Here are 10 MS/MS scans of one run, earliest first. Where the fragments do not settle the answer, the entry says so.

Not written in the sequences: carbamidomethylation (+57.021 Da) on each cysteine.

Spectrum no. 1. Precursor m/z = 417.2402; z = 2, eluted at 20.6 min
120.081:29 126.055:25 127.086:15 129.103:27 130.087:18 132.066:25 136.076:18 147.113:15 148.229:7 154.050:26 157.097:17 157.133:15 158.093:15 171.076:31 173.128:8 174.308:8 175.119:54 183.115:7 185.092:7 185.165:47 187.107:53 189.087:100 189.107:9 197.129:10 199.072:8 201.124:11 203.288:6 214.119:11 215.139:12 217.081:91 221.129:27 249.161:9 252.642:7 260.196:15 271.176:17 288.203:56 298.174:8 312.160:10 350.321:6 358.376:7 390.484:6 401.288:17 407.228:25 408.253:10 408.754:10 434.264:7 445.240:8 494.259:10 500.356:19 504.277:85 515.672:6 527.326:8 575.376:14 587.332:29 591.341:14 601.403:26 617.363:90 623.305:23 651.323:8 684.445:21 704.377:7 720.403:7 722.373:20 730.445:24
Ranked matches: not identified

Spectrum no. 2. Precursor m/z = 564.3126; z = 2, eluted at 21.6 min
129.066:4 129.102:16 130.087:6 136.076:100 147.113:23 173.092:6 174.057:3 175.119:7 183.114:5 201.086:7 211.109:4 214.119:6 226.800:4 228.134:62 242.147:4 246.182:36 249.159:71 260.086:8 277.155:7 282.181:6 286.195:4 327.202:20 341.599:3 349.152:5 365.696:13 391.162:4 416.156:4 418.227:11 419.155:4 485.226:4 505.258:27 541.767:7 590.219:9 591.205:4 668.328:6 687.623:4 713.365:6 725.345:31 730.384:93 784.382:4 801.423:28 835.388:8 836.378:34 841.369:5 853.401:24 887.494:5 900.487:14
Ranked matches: no peptide assigned
Part of the spectrum fits: YIQGYSGDVK [z=2] - y1+ 147.113, y2+ 246.182, b2+ 277.155, y4+ 418.227, y5+ 505.258, y6+ 668.328, y7+ 725.345, y8+ 853.401

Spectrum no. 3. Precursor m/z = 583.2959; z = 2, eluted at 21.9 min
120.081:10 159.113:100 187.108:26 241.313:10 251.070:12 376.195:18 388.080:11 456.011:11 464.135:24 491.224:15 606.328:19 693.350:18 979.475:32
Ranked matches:
#1 SVAGSASPTNFK (fairly high)
Marked peaks:
606.328 → y5+
693.350 → y6+
979.475 → y10+
187.108 → b2+
159.113 → a2+
120.081 → imm(F)

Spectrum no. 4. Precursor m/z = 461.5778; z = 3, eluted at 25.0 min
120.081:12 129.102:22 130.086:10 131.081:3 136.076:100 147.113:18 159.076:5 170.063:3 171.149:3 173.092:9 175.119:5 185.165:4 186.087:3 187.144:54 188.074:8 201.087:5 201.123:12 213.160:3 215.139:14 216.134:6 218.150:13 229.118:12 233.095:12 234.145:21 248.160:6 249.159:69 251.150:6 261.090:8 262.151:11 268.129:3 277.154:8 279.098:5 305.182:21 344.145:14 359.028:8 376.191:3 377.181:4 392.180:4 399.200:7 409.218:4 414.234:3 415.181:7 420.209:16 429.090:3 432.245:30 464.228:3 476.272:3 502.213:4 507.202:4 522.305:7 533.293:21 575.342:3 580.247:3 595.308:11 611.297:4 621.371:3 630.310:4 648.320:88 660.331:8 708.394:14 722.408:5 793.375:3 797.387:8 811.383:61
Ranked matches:
#1 MEVLLHAQGADAK (medium)
Marked peaks:
147.113 → y1+
218.150 → y2+
660.331 → y7+
797.387 → y8+
399.200 → y8++
261.090 → b2+
129.102 → y1-H2O+
130.086 → y1-NH3+
201.123 → y2-NH3+
233.095 → a2+

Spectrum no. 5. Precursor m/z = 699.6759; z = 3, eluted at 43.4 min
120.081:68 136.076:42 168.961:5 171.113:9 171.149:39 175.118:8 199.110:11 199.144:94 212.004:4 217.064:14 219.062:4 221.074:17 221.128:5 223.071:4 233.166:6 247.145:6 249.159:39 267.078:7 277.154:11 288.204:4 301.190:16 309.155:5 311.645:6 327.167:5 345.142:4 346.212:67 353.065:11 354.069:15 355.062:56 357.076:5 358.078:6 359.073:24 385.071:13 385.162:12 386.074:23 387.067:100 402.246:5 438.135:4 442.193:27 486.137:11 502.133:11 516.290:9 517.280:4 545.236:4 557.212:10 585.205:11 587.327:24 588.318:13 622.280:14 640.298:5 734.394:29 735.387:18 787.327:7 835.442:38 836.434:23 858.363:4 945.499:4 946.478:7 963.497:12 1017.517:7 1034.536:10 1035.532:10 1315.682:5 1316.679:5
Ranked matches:
#1 LYPTQDPTM(+15.99)AQTFANNLR (high)
Marked peaks:
175.118 → y1+
288.204 → y2+
402.246 → y3+
516.290 → y4+
587.327 → y5+
734.394 → y6+
835.442 → y7+
963.497 → y8+
1034.536 → y9+
277.154 → b2+
945.499 → y8-H2O+
946.478 → y8-NH3+
1017.517 → y9-NH3+
1315.682 → y12-CH4SO+
249.159 → a2+
346.212 → a3+
309.155 → internal PTQ-H2O
327.167 → internal PTQ
345.142 → internal TQD
442.193 → internal PTQD
545.236 → internal PTM(+15.99)AQ
120.081 → imm(F)
136.076 → imm(Y)
1035.532 → y9+ iso1
1316.679 → y12-CH4SO+ iso1

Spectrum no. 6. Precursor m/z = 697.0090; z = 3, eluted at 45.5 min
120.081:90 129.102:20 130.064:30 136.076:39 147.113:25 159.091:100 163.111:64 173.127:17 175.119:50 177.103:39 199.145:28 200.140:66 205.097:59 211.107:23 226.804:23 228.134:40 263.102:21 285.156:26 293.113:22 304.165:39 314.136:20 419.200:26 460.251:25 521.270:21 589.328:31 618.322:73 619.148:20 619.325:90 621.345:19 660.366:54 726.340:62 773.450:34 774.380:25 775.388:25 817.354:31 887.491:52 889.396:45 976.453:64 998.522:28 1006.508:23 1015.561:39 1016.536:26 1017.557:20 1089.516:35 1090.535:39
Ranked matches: no confident match

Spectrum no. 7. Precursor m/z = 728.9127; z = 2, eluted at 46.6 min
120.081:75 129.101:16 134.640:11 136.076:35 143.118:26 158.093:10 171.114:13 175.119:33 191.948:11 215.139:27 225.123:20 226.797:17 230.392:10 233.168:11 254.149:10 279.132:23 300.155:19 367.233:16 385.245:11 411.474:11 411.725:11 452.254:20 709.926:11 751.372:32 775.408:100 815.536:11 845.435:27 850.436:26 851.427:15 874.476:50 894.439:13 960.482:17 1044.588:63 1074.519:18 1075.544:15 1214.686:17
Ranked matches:
#1 ELGIGIVPYSPVGR (fairly high)
Marked peaks:
175.119 → y1+
775.408 → y7+
874.476 → y8+
1044.588 → y10+
1214.686 → y12+
300.155 → b3+
158.093 → y1-NH3+
225.123 → b2-H2O+
452.254 → b5-H2O+
215.139 → a2+
143.118 → internal LG-CO
171.114 → internal LG
254.149 → internal PVG
367.233 → internal GIVP
136.076 → imm(Y)

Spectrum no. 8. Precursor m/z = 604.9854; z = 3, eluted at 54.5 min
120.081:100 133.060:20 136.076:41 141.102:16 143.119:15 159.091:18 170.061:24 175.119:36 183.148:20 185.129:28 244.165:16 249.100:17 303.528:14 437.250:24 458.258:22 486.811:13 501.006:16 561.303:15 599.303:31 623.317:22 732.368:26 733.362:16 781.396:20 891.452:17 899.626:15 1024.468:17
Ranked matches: not identified

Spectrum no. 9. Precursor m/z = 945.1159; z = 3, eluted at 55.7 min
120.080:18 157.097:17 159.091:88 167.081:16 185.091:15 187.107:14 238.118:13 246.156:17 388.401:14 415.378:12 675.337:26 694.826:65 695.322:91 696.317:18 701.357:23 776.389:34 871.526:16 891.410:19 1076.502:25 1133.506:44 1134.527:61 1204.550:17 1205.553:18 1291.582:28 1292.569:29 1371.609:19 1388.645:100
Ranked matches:
#1 AGGSSVEIVVSESGWPSAGGQDTSIDNAR (fairly high)
Marked peaks:
246.156 → y2+
238.118 → y4++
675.337 → y6+
776.389 → y7+
891.410 → y8+
1076.502 → y10+
1133.506 → y11+
1204.550 → y12+
1291.582 → y13+
1388.645 → y14+
694.826 → y14++
701.357 → b8+
1371.609 → y14-NH3+
157.097 → internal PS-CO
167.081 → internal PS-H2O
185.091 → internal PS
187.107 → internal SV
159.091 → imm(W)
695.322 → y14++ iso1
1205.553 → y12+ iso1

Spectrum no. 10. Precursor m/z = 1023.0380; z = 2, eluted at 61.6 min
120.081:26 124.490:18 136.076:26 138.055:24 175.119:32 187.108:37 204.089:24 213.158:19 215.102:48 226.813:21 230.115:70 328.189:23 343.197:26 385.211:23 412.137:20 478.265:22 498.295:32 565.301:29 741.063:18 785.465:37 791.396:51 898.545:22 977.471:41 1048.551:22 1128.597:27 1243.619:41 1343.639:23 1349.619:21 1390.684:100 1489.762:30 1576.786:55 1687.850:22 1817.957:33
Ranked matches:
#1 DVIIGVVDSGIWPESPSFK (fairly high)
Marked peaks:
478.265 → y4+
565.301 → y5+
791.396 → y7+
977.471 → y8+
1349.619 → y12+
215.102 → b2+
328.189 → b3+
498.295 → b5+
187.108 → a2+
120.081 → imm(F)

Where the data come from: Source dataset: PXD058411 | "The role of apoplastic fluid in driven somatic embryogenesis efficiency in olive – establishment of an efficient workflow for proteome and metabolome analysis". The sample was taken from Olea europaea subsp. europaea. The study develops a workflow to analyse proteins and metabolites secreted by olive embryogenic cultures into their liquid conditioned medium, to explore factors affecting somatic embryogenesis competence. Secreted proteins were concentrated by lyophilization, precipitated, and identified by LC-MS/MS, while metabolites were profiled by NMR against fresh control medium. Sample conditions: strain: cultivar Galega vulgar, embryogenic line; material: conditioned culture medium (secretome). Proteins were cut into peptides with trypsin. The mass spectrometer was Orbitrap Exploris 240.